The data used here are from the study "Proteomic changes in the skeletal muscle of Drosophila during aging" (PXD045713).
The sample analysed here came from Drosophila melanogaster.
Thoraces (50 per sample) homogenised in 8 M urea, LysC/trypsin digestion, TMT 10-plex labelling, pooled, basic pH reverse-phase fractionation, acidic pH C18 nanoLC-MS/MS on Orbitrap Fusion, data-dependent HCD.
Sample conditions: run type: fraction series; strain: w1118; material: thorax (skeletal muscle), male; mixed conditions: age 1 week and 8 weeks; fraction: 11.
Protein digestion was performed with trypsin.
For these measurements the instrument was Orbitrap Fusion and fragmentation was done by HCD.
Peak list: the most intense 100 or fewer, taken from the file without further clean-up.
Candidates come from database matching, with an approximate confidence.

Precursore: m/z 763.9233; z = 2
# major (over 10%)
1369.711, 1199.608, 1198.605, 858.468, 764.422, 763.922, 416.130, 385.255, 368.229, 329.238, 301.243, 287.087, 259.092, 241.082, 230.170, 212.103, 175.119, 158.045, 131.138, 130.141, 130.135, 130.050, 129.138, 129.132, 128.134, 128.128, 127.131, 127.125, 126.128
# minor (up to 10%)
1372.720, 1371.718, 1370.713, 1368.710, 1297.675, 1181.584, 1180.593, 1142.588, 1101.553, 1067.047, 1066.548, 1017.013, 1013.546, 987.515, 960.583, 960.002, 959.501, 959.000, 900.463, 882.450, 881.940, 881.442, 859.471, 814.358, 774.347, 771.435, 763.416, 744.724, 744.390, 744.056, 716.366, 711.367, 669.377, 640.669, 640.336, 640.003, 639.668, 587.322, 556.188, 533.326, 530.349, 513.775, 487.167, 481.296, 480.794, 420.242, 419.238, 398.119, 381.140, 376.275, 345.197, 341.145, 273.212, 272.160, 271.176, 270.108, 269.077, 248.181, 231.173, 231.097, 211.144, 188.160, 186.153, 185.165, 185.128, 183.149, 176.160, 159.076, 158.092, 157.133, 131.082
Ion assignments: 230.170 tag ion; 1198.605 y11; 301.243 a1; 329.238 b1; 1199.608 y11 isotope; 127.131 reporter ion; 129.138 reporter ion; 763.922 prec^2; 130.135 reporter ion; 128.128 reporter ion; 385.255 y3; 131.138 reporter ion; 130.141 reporter ion; 129.132 reporter ion; 175.119 y1; 128.134 reporter ion; 126.128 reporter ion; 127.125 reporter ion; 764.422 prec^2 isotope; 858.468 y8; 368.229 y3-NH3; 341.145 int PNE; 900.463 b7; 1142.588 b9; 1101.553 y10; 231.173 tag ion isotope; 771.435 y7; 987.515 y9; 1180.593 y11-H2O; 859.471 y8 isotope; 158.092 y1-NH3; 669.377 b4; 1013.546 b8; 271.176 y2-NH3
Sequence: (tmt)-VPNESGSLEPLR
Estimated confidence: almost certain
Close rivals: none in contention
PTMs: a TMT 6/10/11-plex tag on the N-terminus
Formula: C63[13C]4H112N17[15N]O22
Calculated mass: 1525.8303 Da
Error: +1.1 ppm
Matched intensity: 62%
Bonds covered: 9 of 11
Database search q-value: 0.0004